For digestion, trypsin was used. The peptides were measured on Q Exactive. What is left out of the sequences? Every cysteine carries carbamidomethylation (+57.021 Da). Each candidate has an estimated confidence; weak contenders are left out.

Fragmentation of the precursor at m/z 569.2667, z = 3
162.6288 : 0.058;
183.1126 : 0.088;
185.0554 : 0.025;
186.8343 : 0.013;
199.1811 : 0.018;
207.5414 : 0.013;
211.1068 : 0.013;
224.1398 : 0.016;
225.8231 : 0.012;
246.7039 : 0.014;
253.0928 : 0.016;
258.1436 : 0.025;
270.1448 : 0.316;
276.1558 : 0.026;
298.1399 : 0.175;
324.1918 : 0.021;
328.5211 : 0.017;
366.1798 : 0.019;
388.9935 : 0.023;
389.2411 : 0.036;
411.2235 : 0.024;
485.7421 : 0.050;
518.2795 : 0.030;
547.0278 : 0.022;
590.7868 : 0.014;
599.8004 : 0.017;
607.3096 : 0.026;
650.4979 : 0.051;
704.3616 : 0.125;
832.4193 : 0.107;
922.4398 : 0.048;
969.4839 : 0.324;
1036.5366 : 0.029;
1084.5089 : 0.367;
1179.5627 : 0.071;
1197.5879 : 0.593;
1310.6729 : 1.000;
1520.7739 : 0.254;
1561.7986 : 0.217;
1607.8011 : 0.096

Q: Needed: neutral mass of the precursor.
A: From (m/z − 1.00728) × 3 we get 1704.778 Da.

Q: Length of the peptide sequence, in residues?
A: Peptide length = 13 residues.

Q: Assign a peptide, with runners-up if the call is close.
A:
1. DS(+79.97)LILDHQWELEK	99%

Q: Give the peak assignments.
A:
ion	m/z
y10	1310.6729
y9	1197.5879
y8	1084.5089
y7	969.4839
b3-H3PO4	298.1399
y5	704.3616
y6	832.4193
y3	389.2411
y4	518.2795
y2	276.1558
y2-H2O	258.1436
b2-H3PO4	185.0554
b4-H3PO4	411.2235
LDH internal	366.1798
DH internal	253.0928
y9-NH3^2	590.7868